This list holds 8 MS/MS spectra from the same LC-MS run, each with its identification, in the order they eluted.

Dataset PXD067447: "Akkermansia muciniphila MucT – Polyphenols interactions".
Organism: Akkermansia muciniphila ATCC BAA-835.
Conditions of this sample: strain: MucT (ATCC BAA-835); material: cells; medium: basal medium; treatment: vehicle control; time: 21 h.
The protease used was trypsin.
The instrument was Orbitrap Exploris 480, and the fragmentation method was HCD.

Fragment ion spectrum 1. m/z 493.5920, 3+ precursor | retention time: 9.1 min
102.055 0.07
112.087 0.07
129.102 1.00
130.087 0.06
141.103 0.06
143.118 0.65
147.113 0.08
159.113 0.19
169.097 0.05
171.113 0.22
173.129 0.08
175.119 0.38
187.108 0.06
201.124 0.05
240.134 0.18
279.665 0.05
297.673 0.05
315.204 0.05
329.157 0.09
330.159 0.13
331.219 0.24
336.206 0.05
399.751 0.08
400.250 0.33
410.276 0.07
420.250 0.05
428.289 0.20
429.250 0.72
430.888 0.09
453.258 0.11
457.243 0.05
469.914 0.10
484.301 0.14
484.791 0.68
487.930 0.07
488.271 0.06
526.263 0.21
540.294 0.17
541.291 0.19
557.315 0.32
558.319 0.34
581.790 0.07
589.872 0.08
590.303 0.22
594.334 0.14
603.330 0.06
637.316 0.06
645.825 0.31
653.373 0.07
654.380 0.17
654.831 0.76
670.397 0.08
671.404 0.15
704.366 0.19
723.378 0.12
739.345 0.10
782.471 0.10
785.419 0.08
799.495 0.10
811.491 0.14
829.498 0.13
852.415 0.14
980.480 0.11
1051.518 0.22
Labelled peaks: y1-H2O at 129.102 | y11++ at 654.831 | a2 at 143.118 | y11-H2O++ at 645.825 | y9 at 1051.518 | b2 at 171.113 | y9++ at 526.263 | y12++ at 704.366 | y7 at 852.415 | y5 at 594.334 | y6 at 723.378 | y8 at 980.480 | y12+++ at 469.914 | y1 at 147.113 | immonium E at 102.055 | immonium R-NH3 at 112.087 | y10-NH3++ at 581.790 | y1-NH3 at 130.087 | y2-NH3 at 187.108 | int EKAQ at 457.243 | y5++ at 297.673
Peptide: AVEKAQEEFRSGK - confident, 99%
Theoretical neutral mass: 1477.7525 Da
Precursor error: +1.1 ppm
Protein's organism: Akkermansia muciniphila
Residues the ladder does not order: E3-K4, F9-G12

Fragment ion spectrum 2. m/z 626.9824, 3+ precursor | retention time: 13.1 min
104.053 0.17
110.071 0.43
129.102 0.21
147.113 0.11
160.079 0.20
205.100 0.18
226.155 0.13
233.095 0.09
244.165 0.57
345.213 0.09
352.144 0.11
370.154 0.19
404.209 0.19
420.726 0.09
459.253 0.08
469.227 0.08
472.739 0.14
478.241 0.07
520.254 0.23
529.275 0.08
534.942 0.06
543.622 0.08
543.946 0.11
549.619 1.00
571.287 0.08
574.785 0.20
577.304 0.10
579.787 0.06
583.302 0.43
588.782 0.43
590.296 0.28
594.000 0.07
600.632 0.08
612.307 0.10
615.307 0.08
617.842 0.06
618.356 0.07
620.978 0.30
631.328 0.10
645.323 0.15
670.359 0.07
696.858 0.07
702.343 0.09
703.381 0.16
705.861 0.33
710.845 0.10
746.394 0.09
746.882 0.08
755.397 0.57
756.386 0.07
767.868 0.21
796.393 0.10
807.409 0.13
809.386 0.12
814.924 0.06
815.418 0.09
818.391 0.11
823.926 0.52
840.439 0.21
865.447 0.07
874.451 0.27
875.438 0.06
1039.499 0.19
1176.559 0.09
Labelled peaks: y14+++ at 549.619 | y2 at 244.165 | y13++ at 755.397 | y14++ at 823.926 | y15+++ at 583.302 | immonium H at 110.071 | b10++ at 588.782 | y12++ at 705.861 | precursor-H2O+++ at 620.978 | y5 at 590.296 | y15++ at 874.451 | b9++ at 520.254 | y7 at 840.439 | b13++ at 767.868 | y1-H2O at 129.102 | b9 at 1039.499 | b3 at 370.154 | a2 at 205.100 | immonium M at 104.053 | y6 at 703.381 | b11++ at 645.323 | y2-H2O at 226.155 | b14-H2O++ at 809.386 | y1 at 147.113 | b3-H2O at 352.144 | b14++ at 818.391 | b12++ at 710.845 | y7++ at 420.726 | y14-NH3++ at 815.418 | y3 at 345.213 | b2 at 233.095 | y13-H2O++ at 746.394 | b10 at 1176.559 | b4 at 469.227 | y4 at 459.253 | y13-NH3++ at 746.882 | y15-H2O++ at 865.447 | y12-H2O++ at 696.858 | y8++ at 478.241 | y14-H2O++ at 814.924
Peptide: MTHVIRGEDHIMNTPK - confident, 99%
Theoretical neutral mass: 1877.9240 Da
Precursor error: +0.7 ppm
Protein's organism: Akkermansia muciniphila
Residues the ladder does not order: I5-E8

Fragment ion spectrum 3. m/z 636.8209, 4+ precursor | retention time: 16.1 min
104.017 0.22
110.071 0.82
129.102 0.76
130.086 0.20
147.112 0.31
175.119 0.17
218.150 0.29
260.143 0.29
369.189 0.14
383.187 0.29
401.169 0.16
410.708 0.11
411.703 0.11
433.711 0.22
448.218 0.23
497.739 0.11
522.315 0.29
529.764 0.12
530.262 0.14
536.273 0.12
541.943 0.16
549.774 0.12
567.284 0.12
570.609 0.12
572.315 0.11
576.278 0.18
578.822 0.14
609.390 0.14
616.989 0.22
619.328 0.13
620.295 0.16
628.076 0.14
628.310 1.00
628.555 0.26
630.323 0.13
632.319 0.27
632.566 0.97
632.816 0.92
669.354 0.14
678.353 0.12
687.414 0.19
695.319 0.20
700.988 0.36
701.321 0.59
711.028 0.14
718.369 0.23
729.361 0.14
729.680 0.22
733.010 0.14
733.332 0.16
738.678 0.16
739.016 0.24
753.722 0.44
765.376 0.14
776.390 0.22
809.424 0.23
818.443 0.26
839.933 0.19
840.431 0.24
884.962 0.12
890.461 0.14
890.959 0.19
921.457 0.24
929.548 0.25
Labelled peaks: b5 at 628.310 | precursor-NH3++++ at 632.566 | precursor-NH3++++ isotope at 632.816 | immonium H at 110.071 | y1-H2O at 129.102 | b19+++ isotope at 701.321 | y21+++ at 753.722 | b19+++ at 700.988 | y1 at 147.112 | b6++ at 383.187 | y2 at 218.150 | precursor-H2O++++ at 632.319 | y8 at 818.443 | y9 at 921.457 | b20+++ isotope at 739.016 | y16++ isotope at 840.431 | b21+++ at 776.390 | b7++ at 433.711 | y1-NH3 at 130.086 | y16++ at 839.933 | y17++ isotope at 890.959 | y7 at 687.414 | b15+++ at 576.278 | b14+++ at 541.943 | b20+++ at 738.678 | y10++ isotope at 530.262 | y17++ at 890.461 | b6 at 765.376 | b11++ at 630.323 | y10++ at 529.764 | b12-NH3++ at 678.353 | b9++ at 497.739
Peptide: REDLNHTGAHKLNHCMGEGLLAK - confident, 99%
Theoretical neutral mass: 2543.2485 Da
Precursor error: +2.3 ppm
Protein's organism: Akkermansia muciniphila
Residues the ladder does not order: R1-E2, D3-N5, G8-A9, H10-K11, L12-N13, G17-G19

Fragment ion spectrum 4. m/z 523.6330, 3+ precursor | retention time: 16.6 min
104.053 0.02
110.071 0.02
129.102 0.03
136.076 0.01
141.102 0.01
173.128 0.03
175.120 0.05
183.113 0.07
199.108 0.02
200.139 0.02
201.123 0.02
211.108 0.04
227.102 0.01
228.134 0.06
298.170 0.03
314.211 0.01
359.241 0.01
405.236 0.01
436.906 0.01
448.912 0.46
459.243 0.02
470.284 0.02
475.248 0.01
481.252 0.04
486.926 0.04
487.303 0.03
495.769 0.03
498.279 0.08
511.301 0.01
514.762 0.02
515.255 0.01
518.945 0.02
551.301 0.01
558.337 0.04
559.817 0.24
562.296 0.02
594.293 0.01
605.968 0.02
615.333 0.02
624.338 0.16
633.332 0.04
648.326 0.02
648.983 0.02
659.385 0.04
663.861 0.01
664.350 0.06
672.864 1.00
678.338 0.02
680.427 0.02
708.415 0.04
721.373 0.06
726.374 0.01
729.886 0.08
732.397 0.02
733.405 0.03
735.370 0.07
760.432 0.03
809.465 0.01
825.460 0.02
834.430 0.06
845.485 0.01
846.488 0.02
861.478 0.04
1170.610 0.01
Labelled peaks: b5 at 498.279 | y1 at 175.120 | y5 at 558.337 | y8 at 861.478 | b5-NH3 at 481.252 | y6 at 659.385 | b7 at 708.415 | y7 at 760.432 | y4 at 487.303 | b6++ at 298.170 | a7 at 680.427 | a5 at 470.284 | y3 at 359.241 | b8 at 809.465 | b8++ at 405.236
Peptide: ARAQAPITTTAQLAR - probable, 90%
Theoretical neutral mass: 1567.8794 Da
Precursor error: -1.4 ppm
Protein's organism: Akkermansia muciniphila
Residues the ladder does not order: A1-A5, L13-A14
Apparently also in the isolation window: SIIVATGASAR (2+), giving b2 at 201.123 | b3 at 314.211 | y6 at 562.296 | y7 at 633.332 | y8 at 732.397 | y9 at 845.485

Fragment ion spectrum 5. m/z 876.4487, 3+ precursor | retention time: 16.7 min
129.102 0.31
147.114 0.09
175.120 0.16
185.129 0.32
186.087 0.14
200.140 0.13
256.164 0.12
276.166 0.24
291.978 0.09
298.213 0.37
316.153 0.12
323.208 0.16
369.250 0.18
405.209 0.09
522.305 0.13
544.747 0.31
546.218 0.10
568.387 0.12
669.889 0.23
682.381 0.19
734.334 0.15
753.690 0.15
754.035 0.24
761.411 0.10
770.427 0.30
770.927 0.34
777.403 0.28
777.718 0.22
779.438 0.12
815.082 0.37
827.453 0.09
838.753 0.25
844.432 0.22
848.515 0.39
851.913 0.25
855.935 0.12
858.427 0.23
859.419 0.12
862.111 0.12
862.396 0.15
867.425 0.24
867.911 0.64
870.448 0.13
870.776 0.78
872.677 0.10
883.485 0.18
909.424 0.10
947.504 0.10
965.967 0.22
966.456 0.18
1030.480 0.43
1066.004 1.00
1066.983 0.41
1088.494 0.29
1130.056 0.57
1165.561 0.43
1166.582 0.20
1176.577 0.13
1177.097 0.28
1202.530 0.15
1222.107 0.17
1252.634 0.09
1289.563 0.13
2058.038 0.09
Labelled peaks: y18++ at 1066.004 | precursor-NH3+++ at 870.776 | y19++ at 1130.056 | y17++ at 1030.480 | y20++ at 1165.561 | b3 at 298.213 | b14++ isotope at 770.927 | b2 at 185.129 | y9++ at 544.747 | b14++ at 770.427 | y9 at 1088.494 | y14++ at 851.913 | y22+++ at 838.753 | y2 at 276.166 | b12++ at 669.889 | y16++ at 965.967 | b16++ at 883.485 | b4 at 369.250 | y21++ at 1222.107 | y1 at 175.120 | y7 at 862.396 | y6 at 734.334 | y10 at 1202.530 | int AK at 200.140 | precursor-H2O+++ at 870.448 | b21++ at 1176.577 | y11 at 1289.563 | int ALA at 256.164 | b6 at 568.387 | y15++ at 909.424 | b14-H2O++ at 761.411 | b17++ at 947.504 | y3 at 405.209
Peptide: LALAKAEIDREKSNPEQAEEETR - confident, 99%
Theoretical neutral mass: 2626.3198 Da
Precursor error: +1.7 ppm
Protein's organism: Akkermansia muciniphila
Residues the ladder does not order: R10-K12, P15-E16, A18-E20

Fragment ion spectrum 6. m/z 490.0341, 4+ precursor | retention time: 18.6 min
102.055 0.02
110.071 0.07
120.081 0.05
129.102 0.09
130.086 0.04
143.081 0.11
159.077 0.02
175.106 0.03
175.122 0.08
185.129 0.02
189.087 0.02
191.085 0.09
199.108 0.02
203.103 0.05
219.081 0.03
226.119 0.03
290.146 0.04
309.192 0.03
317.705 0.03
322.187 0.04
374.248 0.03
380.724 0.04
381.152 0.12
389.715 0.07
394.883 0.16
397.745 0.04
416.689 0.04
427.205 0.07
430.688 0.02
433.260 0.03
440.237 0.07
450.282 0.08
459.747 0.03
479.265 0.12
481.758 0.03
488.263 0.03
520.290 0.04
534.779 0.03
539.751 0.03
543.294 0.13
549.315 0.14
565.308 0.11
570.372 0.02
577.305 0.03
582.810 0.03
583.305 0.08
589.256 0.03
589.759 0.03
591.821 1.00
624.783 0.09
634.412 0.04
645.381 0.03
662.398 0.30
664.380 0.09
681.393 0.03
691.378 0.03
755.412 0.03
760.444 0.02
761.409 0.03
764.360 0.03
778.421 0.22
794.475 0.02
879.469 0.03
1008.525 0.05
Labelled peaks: y10++ at 591.821 | b6 at 662.398 | y10+++ at 394.883 | b5 at 549.315 | y9++ at 543.294 | y8++ at 479.265 | y10-NH3++ at 583.305 | immonium H at 110.071 | b3 at 322.187 | y6-NH3 at 755.412 | int PQ at 226.119 | y10-H2O++ at 582.810 | y9-NH3++ at 534.779 | b2 at 185.129 | immonium E at 102.055
Peptide: IAHLNLLPQGQPERSKR - confident, 99%
Theoretical neutral mass: 1956.1017 Da
Precursor error: +2.8 ppm
Protein's organism: Akkermansia muciniphila
Residues the ladder does not order: I1-A2, L4-N5, G10-R17

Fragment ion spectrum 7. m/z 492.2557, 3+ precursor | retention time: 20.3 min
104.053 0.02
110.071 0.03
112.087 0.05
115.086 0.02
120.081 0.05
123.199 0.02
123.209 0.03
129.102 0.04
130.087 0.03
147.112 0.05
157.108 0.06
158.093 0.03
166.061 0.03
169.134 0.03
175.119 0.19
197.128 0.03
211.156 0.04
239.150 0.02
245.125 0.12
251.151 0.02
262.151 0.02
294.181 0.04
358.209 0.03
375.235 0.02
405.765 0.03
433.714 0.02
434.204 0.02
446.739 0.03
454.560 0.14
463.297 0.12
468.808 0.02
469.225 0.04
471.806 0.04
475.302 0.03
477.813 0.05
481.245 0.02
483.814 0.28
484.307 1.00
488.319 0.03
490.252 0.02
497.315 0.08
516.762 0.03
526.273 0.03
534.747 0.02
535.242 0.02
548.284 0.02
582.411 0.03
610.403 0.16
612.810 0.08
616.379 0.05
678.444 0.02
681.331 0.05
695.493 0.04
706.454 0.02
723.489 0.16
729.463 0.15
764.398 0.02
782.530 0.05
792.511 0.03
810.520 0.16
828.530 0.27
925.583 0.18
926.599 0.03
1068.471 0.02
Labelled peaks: y11+++ at 454.560 | y10++ at 612.810 | immonium R-NH3 at 112.087 | immonium F at 120.081 | y11++ at 681.331 | y1 at 147.112 | y2 at 294.181 | y1-H2O at 129.102 | immonium H at 110.071 | b9-H2O++ at 516.762 | y1-NH3 at 130.087 | b7++ at 446.739 | b6 at 764.398 | immonium M at 104.053 | b2 at 251.151 | b8-H2O++ at 481.245 | b8++ at 490.252 | y9++ at 548.284
Peptide: IHERDLQSAMFK - probable, 90%
Theoretical neutral mass: 1473.7398 Da
Precursor error: +3.7 ppm
Protein's organism: Akkermansia muciniphila
Residues the ladder does not order: R4-L6, A9-M10
Apparently also in the isolation window: RVLQILSR (2+), giving y1 at 175.119 | y2 at 262.151 | y3 at 375.235 | y4 at 488.319 | b4 at 497.315 | b5 at 610.403 | y5 at 616.379 | b6 at 723.489 | y6 at 729.463 | b7 at 810.520 | y7 at 828.530

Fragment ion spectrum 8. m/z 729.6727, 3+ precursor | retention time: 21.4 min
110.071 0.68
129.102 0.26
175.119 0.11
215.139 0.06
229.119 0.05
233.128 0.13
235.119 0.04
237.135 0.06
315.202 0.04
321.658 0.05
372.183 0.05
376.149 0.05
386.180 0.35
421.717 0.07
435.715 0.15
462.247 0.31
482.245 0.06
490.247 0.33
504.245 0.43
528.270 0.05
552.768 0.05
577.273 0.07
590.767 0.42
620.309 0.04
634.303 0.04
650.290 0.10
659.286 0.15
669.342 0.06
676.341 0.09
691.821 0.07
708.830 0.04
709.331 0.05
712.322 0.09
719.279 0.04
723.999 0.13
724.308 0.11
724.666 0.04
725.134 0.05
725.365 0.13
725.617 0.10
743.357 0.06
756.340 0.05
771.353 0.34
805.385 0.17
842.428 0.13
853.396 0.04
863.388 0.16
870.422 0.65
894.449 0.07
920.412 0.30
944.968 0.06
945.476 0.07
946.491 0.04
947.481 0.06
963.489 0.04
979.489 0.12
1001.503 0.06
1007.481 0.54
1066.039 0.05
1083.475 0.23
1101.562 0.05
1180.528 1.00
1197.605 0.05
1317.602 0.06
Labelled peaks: y9 at 1180.528 | immonium H at 110.071 | b7 at 870.422 | b8 at 1007.481 | b8++ at 504.245 | y9++ at 590.767 | b6++ at 386.180 | b6 at 771.353 | y3 at 462.247 | y7 at 920.412 | y8 at 1083.475 | y6 at 805.385 | b14++ at 863.388 | b7++ at 435.715 | a7 at 842.428 | precursor-NH3+++ at 723.999 | a8 at 979.489 | y1 at 175.119 | y10-H2O++ at 650.290 | y5 at 676.341 | y4 at 577.273 | b11++ at 691.821 | a6 at 743.357 | int VH at 237.135 | b5++ at 321.658 | int PYD at 376.149 | b4 at 528.270 | b9++ at 552.768 | b12++ at 756.340 | int EV at 229.119 | y11++ isotope at 709.331 | b7-NH3 at 853.396 | y11++ at 708.830 | int HP at 235.119 | b10++ at 634.303
Peptide: RFSHNEVHPYDEVDWTR - confident, 99%
Theoretical neutral mass: 2185.9930 Da
Precursor error: +1.5 ppm
Protein's organism: Akkermansia muciniphila
Residues the ladder does not order: R1-H4, W15-T16